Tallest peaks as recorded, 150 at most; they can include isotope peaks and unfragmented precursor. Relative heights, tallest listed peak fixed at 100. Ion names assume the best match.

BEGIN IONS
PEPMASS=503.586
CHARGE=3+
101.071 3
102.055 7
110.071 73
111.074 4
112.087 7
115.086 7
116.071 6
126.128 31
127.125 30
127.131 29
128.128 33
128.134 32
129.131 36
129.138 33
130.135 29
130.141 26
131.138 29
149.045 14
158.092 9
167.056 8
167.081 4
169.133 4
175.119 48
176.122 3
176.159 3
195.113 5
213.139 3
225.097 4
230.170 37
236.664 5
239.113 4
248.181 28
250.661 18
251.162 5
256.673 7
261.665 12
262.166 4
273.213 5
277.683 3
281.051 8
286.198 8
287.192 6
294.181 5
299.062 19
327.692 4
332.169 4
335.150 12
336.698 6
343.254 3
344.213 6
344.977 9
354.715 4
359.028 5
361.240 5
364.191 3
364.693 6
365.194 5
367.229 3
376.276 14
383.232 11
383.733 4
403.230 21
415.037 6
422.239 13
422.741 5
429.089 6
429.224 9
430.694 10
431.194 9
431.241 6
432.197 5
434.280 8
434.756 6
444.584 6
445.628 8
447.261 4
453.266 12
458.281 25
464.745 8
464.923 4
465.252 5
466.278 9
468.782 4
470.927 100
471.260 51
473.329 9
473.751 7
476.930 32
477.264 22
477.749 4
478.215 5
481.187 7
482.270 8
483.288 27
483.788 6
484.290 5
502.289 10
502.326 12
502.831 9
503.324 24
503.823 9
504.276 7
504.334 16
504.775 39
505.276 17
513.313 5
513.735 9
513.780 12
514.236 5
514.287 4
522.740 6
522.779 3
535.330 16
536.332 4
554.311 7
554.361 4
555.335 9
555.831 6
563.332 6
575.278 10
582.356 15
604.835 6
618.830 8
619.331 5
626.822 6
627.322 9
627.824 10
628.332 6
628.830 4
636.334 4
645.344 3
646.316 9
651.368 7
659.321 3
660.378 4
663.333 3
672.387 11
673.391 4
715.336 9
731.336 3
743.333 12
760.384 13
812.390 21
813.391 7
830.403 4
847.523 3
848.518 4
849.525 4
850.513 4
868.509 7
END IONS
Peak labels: 470.93 -> prec-H3PO4^3+; 471.26 -> prec-H3PO4^3+ M+1; 175.12 -> y1; 230.17 -> cleaved tag; 129.13 -> tag reporter; 129.14 -> tag reporter; 128.13 -> tag reporter; 128.13 -> tag reporter; 126.13 -> tag reporter; 127.13 -> tag reporter; 130.14 -> tag reporter; 127.13 -> tag reporter; 131.14 -> tag reporter; 483.29 -> b2-NH3; 130.14 -> tag reporter; 403.23 -> y3; 812.39 -> y8-H3PO4; 250.66 -> b2^2+; 582.36 -> b3-NH3; 383.23 -> b5-H3PO4^2+; 575.28 -> y5; 715.34 -> y7-H3PO4; 158.09 -> y1-NH3; 646.32 -> y6; 618.83 -> b10-H3PO4^2+; 112.09 -> imm. R-NH3; 554.31 -> b9-H3PO4^2+; 102.06 -> imm. E; 813.39 -> y8-H3PO4 M+1; 344.21 -> b1; 251.16 -> b2^2+ M+1; 619.33 -> b10-H3PO4^2+ M+1; 484.29 -> b2-NH3 M+1; 447.26 -> b7-H3PO4^2+; 383.73 -> b5-H3PO4^2+ M+1; 176.12 -> y1 M+1
Top candidate: [TMT6plex]-NRVPS[Phospho]AGDVER
Posterior probability: 0.99
Mods: a TMT 6/10/11-plex tag on the N-terminus and phosphorylation on S5 | Molecular formula: C56[13C]4H103N19[15N]O23P | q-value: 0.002 | Organism: Rattus norvegicus | Precursor neutral mass: 1507.736 Da | Stretches of unproven order: V3-S5, G7-D8, V9-E10

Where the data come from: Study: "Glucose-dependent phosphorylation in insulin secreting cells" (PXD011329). Organism(s): Rattus norvegicus. The study asks how glucose stimulation changes protein phosphorylation and kinase activity over time in insulin-secreting rat beta-cells. INS-1E cells were exposed to high glucose (16.7 mM) or kept at low glucose (2.5 mM) for 5, 30 and 60 min. Samples were TMT10plex-multiplexed, so each run holds several conditions, and both phospho-enriched and non-enriched fractions were analysed. The sample: strain: INS-1E; material: cell lysate; medium: Krebs-Ringer bicarbonate HEPES buffer; extract: TiO2 phosphopeptide-enriched; multiplexed conditions: high glucose 16.7 mM and low glucose 2.5 mM at 5, 30 and 60 min. For digestion, trypsin was used. Instrument | LTQ Orbitrap Elite.